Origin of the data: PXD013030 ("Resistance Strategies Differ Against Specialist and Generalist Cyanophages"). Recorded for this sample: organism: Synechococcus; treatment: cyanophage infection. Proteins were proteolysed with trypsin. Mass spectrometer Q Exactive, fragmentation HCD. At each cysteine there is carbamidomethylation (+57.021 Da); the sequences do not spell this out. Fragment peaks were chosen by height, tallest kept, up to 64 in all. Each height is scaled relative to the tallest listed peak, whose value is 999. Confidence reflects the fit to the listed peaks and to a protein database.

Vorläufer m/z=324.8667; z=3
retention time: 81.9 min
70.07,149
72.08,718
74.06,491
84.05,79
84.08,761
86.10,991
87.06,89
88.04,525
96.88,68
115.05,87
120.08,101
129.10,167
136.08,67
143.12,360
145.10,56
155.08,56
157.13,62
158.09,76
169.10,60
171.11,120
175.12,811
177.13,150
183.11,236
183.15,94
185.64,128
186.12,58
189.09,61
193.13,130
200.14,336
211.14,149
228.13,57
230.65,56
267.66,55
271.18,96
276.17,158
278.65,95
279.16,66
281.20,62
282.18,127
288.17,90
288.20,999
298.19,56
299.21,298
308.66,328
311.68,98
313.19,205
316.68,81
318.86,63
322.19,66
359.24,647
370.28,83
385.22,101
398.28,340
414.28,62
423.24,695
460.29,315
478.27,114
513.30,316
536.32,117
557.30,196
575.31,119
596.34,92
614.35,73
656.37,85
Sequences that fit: {"KGLVDTALR": 0.99}
Elemental formula: C42H77N13O13; Monoisotopic mass: 971.5764 Da; Matched intensity: 66%; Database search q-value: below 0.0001; Precursor neutral mass: 971.578 Da
Assignments: {"y1 +R": 175.12, "y2 +L": 288.20, "y3 +A": 359.24, "y4 +T": 460.29, "y4²⁺": 230.65, "y5 +D": 575.31, "b2 +KG": 186.12, "b3 +L": 299.21, "b4 +V": 398.28, "b5 +D": 513.30, "b6 +T": 614.35, "y1-NH3": 158.09, "y2-NH3": 271.18, "y5-H2O": 557.30, "y5-H2O²⁺": 279.16, "y6-H2O": 656.37, "b2-NH3": 169.10, "b3-H2O": 281.20, "b3-NH3": 282.18, "b6-H2O": 596.34, "a4": 370.28, "precursor-H2O³⁺": 318.86, "internal GL-CO": 143.12, "internal GL": 171.11, "imm. V": 72.08, "imm. T": 74.06, "imm. K-NH3": 84.08, "imm. L/I": 86.10, "imm. D": 88.04}